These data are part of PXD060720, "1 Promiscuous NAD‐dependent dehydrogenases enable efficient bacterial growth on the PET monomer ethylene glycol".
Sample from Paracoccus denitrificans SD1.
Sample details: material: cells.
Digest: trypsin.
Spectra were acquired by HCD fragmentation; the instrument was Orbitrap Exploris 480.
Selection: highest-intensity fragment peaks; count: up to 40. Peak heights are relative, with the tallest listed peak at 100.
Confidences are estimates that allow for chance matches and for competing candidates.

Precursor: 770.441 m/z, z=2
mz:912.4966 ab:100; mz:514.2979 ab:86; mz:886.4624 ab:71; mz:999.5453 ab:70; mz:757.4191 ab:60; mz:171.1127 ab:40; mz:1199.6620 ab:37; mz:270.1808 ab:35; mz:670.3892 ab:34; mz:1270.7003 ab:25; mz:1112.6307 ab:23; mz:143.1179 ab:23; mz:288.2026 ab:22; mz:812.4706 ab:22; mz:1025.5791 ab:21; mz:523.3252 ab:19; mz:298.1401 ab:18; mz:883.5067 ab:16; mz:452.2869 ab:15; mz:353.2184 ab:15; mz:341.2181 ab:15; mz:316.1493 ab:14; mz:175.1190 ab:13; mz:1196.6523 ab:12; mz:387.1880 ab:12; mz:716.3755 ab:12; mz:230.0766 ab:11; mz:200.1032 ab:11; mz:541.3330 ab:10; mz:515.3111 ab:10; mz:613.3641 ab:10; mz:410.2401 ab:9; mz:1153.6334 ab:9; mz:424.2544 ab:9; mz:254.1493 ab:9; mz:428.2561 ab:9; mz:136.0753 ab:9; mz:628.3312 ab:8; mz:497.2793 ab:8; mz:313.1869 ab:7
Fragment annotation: 143.1179 (a2+), 171.1127 (b2+), 175.1190 (y1+), 254.1493 (GVP internal), 270.1808 (b3+), 288.2026 (y2+), 341.2181 (b4+), 410.2401 (b5-H2O+), 514.2979 (y4+), 523.3252 (b6-H2O+), 541.3330 (b6+), 613.3641 (y5+), 670.3892 (y6+), 757.4191 (y7+), 886.4624 (y8+), 999.5453 (y9+), 1112.6307 (y10+), 1199.6620 (y11+), 1270.7003 (y12+)
Possible identities:
  AVVASLLESGVPELR - secure, 99%
Modifications: none
Elemental formula: C68H118N18O22
Calculated mass: 1538.8668 Da
Share of listed intensity explained: 64%
Bonds covered: 12 of 14
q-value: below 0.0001
Protein's organism: Paracoccus denitrificans
Precursor neutral mass: 1538.867 Da
Order taken from the database: A1-V2, P12-E13
Likely interfering peptide: DSIAQLPVPLEMAR, charge 2, m/z 770.41; its peaks: 316.1493 (b3+), 387.1880 (b4+), 628.3312 (b6+), 716.3755 (y6+), 912.4966 (y8+), 1025.5791 (y9+), 1153.6334 (y10+)